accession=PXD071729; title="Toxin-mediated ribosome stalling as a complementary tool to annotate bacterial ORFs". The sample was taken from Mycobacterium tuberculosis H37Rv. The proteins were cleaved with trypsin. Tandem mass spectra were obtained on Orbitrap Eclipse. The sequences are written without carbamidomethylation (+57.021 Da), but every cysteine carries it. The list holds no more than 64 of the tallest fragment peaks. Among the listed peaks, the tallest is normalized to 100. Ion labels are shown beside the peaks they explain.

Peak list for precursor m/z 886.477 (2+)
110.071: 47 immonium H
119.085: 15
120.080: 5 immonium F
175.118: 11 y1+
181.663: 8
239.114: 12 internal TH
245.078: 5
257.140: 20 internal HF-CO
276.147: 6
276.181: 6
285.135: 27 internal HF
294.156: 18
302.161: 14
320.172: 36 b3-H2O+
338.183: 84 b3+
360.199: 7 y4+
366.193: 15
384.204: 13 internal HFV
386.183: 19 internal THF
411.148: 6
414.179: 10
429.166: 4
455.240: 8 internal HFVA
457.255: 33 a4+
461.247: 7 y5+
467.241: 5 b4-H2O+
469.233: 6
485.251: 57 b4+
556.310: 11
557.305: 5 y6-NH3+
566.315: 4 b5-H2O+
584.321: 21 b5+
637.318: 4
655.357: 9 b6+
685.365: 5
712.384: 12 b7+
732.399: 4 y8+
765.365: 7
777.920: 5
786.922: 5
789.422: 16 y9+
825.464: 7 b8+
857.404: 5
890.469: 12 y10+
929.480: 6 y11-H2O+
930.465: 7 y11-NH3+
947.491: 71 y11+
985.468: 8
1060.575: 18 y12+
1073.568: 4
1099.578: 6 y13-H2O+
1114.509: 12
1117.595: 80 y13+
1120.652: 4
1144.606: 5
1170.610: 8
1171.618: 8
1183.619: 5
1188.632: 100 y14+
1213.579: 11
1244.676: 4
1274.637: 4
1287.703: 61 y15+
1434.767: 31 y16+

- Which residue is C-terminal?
  It is arginine (R).

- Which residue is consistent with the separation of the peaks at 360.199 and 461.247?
  The gap equals 101.048 and corresponds to threonine (T), which has a residue mass of 101.048.

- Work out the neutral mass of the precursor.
  Evaluating 2 × (m/z − 1.00728) gives 1770.939 Da.

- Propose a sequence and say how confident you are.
  VTHFVAGIGTGGTITGAGR [confident]

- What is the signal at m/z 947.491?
  The signal at m/z 947.491 corresponds to y11+, namely the last 11 residues (GTGGTITGAGR), charge 1+.